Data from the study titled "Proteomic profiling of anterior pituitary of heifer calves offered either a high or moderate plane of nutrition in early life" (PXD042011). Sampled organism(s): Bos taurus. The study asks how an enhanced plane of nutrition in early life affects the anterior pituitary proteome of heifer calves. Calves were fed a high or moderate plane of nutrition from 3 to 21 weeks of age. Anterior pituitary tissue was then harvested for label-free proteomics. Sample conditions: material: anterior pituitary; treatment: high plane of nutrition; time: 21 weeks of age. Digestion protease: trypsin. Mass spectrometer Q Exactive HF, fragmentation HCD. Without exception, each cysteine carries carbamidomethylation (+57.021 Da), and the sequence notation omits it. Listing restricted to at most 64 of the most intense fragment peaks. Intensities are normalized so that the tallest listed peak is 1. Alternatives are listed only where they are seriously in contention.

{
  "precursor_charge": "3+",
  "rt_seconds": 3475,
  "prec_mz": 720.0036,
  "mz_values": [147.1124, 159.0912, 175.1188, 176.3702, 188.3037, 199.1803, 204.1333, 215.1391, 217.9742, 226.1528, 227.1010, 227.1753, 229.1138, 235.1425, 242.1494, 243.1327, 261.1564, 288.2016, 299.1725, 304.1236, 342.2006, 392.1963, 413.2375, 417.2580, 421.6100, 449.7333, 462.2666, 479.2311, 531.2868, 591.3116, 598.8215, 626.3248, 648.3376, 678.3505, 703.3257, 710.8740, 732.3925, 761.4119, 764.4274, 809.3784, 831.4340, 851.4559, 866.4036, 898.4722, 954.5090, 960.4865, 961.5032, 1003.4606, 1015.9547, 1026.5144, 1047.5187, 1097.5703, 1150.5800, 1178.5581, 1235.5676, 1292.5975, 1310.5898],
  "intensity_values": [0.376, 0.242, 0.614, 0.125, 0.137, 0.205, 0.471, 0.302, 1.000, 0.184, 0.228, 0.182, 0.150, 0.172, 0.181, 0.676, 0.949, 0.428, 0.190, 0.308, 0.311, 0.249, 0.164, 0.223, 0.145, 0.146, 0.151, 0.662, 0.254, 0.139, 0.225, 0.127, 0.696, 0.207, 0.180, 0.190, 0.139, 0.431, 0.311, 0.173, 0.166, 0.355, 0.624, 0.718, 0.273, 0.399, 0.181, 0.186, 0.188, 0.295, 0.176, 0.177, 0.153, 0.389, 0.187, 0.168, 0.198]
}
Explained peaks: y1 = 175.1188 | y2 = 288.2016 | y4 = 531.2868 | y6 = 809.3784 | y7 = 866.4036 | y8 = 1003.4606 | b2 = 226.1528 | b10 = 1292.5975 | immonium W = 159.0912
Best hit: KPEGWQWGWHGYDNELR [0.90]
Modified residues: none | Calculated monoisotopic mass: 2156.9817 Da | Matched intensity: 17% | Cleavages seen: 7 of 16 | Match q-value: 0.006 | Source protein: Glycerophosphocholine choline phosphodiesterase ENPP6 (ENPP6, F1N5C8) | Location: 347-363 | Species: Bos taurus